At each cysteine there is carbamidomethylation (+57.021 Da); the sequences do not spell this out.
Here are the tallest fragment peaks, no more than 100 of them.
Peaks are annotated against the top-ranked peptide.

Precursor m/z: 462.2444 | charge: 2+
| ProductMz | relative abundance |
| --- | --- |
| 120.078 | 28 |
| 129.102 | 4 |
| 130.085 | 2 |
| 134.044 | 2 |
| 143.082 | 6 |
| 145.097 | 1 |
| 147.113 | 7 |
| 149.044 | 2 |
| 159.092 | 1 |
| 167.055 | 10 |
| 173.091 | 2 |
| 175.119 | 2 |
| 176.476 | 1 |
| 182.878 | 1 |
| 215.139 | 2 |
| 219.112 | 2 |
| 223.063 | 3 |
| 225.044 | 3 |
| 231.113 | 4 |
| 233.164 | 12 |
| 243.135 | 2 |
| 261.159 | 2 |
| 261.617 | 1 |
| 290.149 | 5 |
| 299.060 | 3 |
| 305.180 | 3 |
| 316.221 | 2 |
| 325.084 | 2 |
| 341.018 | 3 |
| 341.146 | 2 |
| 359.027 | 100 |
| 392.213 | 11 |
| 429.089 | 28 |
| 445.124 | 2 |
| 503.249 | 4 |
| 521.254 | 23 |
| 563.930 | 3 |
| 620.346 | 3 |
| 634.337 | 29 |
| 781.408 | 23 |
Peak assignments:
147.113  y1 +K
305.180  y3 +SA
392.213  y4 +S
521.254  y5 +E
634.337  y6 +L
781.408  y7 +F
143.082  b2 +AA
290.149  b3 +F
129.102  y1-H2O
130.085  y1-NH3
503.249  y5-H2O
First choice: AAFLESSAK [0.99]
Mods: none
Theoretical neutral mass: 922.4760 Da
Mass error: -1.9 ppm
Explained intensity: 34%
Bonds covered: 6 of 8
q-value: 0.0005
Precursor neutral mass: 922.474 Da

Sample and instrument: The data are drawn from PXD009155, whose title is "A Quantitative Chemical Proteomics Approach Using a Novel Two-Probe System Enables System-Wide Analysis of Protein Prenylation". The study covers Homo sapiens and Mus musculus. The protease here was trypsin. Mass spectrometer: Q Exactive.